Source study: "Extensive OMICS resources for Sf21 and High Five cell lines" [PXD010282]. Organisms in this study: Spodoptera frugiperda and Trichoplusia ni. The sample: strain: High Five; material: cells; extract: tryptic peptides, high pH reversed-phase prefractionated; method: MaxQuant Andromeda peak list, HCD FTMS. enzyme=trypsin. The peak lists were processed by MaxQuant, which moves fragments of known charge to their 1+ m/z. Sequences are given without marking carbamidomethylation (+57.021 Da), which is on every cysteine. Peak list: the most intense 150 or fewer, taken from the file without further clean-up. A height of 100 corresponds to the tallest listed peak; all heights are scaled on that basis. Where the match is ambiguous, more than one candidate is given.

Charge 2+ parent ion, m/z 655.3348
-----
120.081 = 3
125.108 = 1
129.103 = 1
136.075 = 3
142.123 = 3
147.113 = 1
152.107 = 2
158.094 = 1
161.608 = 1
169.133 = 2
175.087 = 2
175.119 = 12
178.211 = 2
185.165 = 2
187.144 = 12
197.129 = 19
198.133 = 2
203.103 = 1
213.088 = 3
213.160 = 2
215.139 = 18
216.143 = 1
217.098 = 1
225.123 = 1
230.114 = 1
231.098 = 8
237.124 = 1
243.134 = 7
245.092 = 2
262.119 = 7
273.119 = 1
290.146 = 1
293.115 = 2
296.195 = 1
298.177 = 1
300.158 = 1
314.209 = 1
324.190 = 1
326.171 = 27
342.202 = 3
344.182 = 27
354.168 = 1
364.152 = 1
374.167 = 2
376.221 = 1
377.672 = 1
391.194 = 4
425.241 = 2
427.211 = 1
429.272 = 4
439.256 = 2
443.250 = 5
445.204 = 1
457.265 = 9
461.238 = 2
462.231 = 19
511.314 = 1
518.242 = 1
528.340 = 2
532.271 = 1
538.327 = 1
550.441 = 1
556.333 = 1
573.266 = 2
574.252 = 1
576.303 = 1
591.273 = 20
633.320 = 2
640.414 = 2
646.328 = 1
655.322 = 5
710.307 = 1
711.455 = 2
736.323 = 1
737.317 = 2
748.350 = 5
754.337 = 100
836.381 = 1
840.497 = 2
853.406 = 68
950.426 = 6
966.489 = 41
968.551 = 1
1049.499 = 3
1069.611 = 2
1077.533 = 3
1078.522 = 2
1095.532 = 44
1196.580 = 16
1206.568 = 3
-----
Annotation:
y1 +R: 175.12
y2 +D: 290.15
y3 +T: 391.19
y4 +A: 462.23
y5 +E: 591.27
y6 +Y: 754.34
y6++: 377.67
y7 +V: 853.41
y8 +L: 966.49
y9 +E: 1095.53
y10 +T: 1196.58
b2 +LT: 215.14
b3 +E: 344.18
b4 +L: 457.27
b5 +V: 556.33
y1-NH3: 158.09
y2-NH3: 273.12
y3-NH3: 374.17
y4-NH3: 445.20
y5-H2O: 573.27
y5-NH3: 574.25
y6-H2O: 736.32
y6-NH3: 737.32
y7-NH3: 836.38
b2-H2O: 197.13
b3-H2O: 326.17
b4-H2O: 439.26
b5-H2O: 538.33
a2: 187.14
a4: 429.27
a5: 528.34
prec-H2O++: 646.33
internal LV-CO: 185.17
internal TE-CO: 203.10
internal TE-H2O: 213.09
internal LV: 213.16
internal EL-H2O: 225.12
internal TE: 231.10
internal EL: 243.13
internal YE: 293.12
internal ELV-H2O: 324.19
internal ELV: 342.20
internal YEA: 364.15
internal LVY: 376.22
internal TELV: 443.25
Imm-Y: 136.08
b2-H2O 13C: 198.13
b2 13C: 216.14
Sequence: LTELVYEATDR, 0.99
Elemental formula: C57H92N14O21
Precursor mass error: -0.8 ppm
Intensity explained: 86%
Backbone bonds with an ion: 10 of 10
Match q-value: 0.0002
Precursor neutral mass: 1308.655 Da
Order not fixed by the main ion series: none